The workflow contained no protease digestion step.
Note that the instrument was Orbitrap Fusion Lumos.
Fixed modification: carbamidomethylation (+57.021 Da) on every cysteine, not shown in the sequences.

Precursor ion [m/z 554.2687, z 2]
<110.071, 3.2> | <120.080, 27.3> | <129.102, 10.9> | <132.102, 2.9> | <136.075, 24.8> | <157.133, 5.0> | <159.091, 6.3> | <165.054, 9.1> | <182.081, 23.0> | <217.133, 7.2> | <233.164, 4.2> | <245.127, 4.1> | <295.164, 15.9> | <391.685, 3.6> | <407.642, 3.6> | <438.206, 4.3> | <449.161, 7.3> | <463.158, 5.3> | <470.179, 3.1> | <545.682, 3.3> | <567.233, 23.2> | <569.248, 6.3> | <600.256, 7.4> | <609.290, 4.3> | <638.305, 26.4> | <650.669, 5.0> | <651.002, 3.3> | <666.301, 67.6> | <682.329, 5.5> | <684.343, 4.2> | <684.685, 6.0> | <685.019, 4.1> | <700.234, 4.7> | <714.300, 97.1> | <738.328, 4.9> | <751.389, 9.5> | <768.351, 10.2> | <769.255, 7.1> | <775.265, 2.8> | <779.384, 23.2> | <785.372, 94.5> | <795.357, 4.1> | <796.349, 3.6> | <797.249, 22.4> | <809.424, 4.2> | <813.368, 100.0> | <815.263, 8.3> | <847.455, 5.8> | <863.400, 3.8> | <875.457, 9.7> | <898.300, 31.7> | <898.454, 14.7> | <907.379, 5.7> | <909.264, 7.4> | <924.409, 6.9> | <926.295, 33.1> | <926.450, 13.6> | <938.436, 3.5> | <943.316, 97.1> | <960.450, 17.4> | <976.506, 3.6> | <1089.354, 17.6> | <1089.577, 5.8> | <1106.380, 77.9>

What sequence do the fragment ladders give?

With a charge of 2+, the precursor at m/z 554.2687 amounts to 1106.523 Da as a neutral molecule.

y series (read from the C-terminus; start 19.018, water plus a proton):
y1 182.081: +163.063 = Y
y2 295.164: +113.083 = L/I
y? 863.400: +568.236 = a stretch of undetermined residues
y? 960.450: +97.050 = P
Spacing between the final y ion and MH+: 147.08 = F

b series, read from the N-terminus, starting from a proton (1.007):
b2 245.127: +244.120 = tentatively F + P, or L/I + M, order unknown
b? 600.256: +355.129 = a stretch of undetermined residues
b? 714.300: +114.044 = N
b? 813.368: +99.068 = V
b? 926.450: +113.082 = L/I
Difference between MH+ less water and the last b ion: 163.07 = Y

Putting the steps together: FP(355.129 Da)NVLY. This is not a full sequence. L is written for L/I.

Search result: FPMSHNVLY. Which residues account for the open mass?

MSH accounts for the 355.129 gap (calc. 355.131).
The whole peptide comes to 1106.522 Da, against 1106.523 measured.

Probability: 99%
Identified fragments:
m/z 182.081: y1+
m/z 295.164: y2+
m/z 863.400: y7+
m/z 960.450: y8+
m/z 245.127: b2+
m/z 600.256: b5+
m/z 714.300: b6+
m/z 813.368: b7+
m/z 926.450: b8+
m/z 795.357: b7-H2O+
m/z 796.349: b7-NH3+
m/z 217.133: a2+
m/z 785.372: a7+
m/z 898.454: a8+
m/z 438.206: internal SHNV
m/z 470.179: internal MSHN
m/z 567.233: internal PMSHN
m/z 666.301: internal PMSHNV
m/z 110.071: imm(H)
m/z 120.080: imm(F)
m/z 136.075: imm(Y)